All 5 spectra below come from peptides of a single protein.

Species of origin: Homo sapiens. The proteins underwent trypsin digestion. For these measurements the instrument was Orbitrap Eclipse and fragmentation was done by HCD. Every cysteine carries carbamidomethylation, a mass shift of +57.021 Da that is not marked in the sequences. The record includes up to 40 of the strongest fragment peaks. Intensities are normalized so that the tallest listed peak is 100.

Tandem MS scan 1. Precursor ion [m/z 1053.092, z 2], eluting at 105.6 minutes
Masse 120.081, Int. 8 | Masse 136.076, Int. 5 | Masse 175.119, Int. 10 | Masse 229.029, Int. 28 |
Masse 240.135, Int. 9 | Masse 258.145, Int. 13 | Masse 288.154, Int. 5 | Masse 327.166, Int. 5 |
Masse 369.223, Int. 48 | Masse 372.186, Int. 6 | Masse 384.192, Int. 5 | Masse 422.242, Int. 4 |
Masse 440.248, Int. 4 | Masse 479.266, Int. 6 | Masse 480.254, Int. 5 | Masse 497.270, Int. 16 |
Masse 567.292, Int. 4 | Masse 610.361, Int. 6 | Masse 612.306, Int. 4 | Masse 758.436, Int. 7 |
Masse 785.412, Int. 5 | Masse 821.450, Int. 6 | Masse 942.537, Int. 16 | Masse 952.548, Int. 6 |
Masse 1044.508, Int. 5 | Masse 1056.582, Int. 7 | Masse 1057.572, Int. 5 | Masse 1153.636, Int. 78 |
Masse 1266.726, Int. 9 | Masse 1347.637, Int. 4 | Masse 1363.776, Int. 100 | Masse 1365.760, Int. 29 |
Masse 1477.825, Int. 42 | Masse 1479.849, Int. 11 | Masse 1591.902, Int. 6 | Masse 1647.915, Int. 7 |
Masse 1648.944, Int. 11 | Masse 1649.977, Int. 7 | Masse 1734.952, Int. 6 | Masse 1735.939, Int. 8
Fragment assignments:
* 175.119 = y(1)+
* 369.223 = y(3)+
* 942.537 = y(8)+
* 1056.582 = y(9)+
* 1153.636 = y(10)+
* 1266.726 = y(11)+
* 1363.776 = y(12)+
* 1477.825 = y(13)+
* 1647.915 = y(15)+
* 1734.952 = y(16)+
* 258.145 = b(3)+
* 952.548 = b(10)+
* 240.135 = b(3)-H2O+
* 440.248 = b(5)-H2O+
* 497.270 = b(6)-H2O+
* 610.361 = b(7)-H2O+
* 821.450 = b(9)-H2O+
* 288.154 = internal SIS
* 372.186 = internal SGLN
* 422.242 = internal NPLP
* 136.076 = immonium Y
ID: GLSISGLNPLPNPSYLLPPR
Match probability: 0.99

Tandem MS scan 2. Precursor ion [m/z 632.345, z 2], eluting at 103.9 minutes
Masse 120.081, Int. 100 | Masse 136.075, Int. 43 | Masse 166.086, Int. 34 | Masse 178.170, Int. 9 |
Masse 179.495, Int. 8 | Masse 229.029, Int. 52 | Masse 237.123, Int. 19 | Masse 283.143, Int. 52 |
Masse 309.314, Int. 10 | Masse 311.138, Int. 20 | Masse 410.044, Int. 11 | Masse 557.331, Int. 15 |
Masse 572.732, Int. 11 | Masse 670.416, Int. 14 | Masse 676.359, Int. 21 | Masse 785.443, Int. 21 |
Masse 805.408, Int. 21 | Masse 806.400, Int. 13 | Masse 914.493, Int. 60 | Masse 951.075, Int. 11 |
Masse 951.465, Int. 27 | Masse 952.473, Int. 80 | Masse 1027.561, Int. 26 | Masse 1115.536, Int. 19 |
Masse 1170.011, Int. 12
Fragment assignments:
* 166.086 = y(1)+
* 237.123 = y(2)+
* 557.331 = b(5)+
* 670.416 = b(6)+
* 785.443 = b(7)+
* 914.493 = b(8)+
* 1027.561 = b(9)+
* 120.081 = immonium F
ID: KVESLLDELAF
Match probability: 0.99

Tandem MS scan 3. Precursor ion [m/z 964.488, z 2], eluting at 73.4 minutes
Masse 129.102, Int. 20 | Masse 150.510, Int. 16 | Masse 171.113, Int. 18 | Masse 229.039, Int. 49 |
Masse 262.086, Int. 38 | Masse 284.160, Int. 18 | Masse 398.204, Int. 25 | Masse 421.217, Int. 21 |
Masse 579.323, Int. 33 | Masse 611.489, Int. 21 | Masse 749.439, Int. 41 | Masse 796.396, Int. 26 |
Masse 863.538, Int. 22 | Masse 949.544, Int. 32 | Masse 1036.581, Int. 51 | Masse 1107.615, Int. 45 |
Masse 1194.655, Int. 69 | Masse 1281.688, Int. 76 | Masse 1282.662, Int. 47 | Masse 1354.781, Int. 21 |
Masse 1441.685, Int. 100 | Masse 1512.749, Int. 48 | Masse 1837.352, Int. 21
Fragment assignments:
* 579.323 = y(5)+
* 749.439 = y(7)+
* 949.544 = y(9)+
* 1036.581 = y(10)+
* 1107.615 = y(11)+
* 1194.655 = y(12)+
* 1281.688 = y(13)+
* 1441.685 = y(14)+
* 1512.749 = y(15)+
* 171.113 = b(2)+
* 398.204 = b(5)-H2O+
ID: VASSAACSSASSLGLGLAYR
Match probability: 0.90

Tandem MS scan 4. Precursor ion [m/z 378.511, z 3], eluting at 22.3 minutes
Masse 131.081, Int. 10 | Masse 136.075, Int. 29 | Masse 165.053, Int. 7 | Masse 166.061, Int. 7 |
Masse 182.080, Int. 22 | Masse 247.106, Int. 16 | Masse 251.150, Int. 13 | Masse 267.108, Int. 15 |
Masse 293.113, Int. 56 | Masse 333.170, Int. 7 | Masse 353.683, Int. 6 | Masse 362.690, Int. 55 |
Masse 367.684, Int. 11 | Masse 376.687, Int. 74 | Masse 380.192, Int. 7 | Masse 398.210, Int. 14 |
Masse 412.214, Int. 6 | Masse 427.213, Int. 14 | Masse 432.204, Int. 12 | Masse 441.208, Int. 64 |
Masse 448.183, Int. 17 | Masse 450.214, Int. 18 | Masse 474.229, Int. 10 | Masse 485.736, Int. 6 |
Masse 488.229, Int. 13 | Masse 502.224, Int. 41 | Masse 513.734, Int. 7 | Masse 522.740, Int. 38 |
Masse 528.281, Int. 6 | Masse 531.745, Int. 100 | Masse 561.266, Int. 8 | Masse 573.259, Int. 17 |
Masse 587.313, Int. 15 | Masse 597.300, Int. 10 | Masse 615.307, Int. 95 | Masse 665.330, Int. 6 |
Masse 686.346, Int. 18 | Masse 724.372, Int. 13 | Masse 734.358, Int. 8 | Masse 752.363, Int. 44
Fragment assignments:
* 182.080 = y(1)+
* 448.183 = y(3)+
* 561.266 = y(4)+
* 488.229 = y(7)++
* 531.745 = y(8)++
* 573.259 = b(5)+
* 686.346 = b(6)+
* 293.113 = y(2)-H2O+
* 522.740 = y(8)-H2O++
* 131.081 = a(2)+
* 380.192 = internal EIH
* 502.224 = internal SREE
* 528.281 = internal REEI
* 136.075 = immonium Y
ID: ASREEIHEY
Match probability: 0.99

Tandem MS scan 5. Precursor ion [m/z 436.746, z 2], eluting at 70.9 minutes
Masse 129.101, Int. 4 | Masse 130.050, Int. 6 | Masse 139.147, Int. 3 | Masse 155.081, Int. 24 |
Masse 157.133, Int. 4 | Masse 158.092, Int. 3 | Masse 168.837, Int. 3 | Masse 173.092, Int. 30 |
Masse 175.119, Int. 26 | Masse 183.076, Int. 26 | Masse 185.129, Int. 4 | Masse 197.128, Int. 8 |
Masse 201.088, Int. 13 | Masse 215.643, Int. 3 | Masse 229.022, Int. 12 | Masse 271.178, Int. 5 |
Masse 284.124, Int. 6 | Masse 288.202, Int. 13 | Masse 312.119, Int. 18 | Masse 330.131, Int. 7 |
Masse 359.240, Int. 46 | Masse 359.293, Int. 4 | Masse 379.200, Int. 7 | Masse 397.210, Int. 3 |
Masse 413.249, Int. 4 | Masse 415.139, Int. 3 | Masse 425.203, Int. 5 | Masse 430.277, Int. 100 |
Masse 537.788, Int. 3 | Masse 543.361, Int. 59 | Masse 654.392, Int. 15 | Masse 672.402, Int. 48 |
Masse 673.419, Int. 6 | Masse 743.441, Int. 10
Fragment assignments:
* 175.119 = y(1)+
* 288.202 = y(2)+
* 359.240 = y(3)+
* 430.277 = y(4)+
* 215.643 = y(4)++
* 543.361 = y(5)+
* 672.402 = y(6)+
* 743.441 = y(7)+
* 201.088 = b(2)+
* 330.131 = b(3)+
* 158.092 = y(1)-NH3+
* 271.178 = y(2)-NH3+
* 413.249 = y(4)-NH3+
* 654.392 = y(6)-H2O+
* 183.076 = b(2)-H2O+
* 312.119 = b(3)-H2O+
* 425.203 = b(4)-H2O+
* 173.092 = a(2)+
* 157.133 = internal LA-CO
* 185.129 = internal LA
ID: EAELAALR
Match probability: 0.99

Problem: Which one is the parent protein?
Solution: Alpha-internexin (INA, Q16352).

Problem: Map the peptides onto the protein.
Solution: VASSAACSSASSLGLGLAYR (48-67), EAELAALR (123-130), KVESLLDELAF (216-226), ASREEIHEY (307-315), GLSISGLNPLPNPSYLLPPR (411-430).

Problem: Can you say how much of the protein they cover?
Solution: Coverage: 68 of 499 residues, 14%.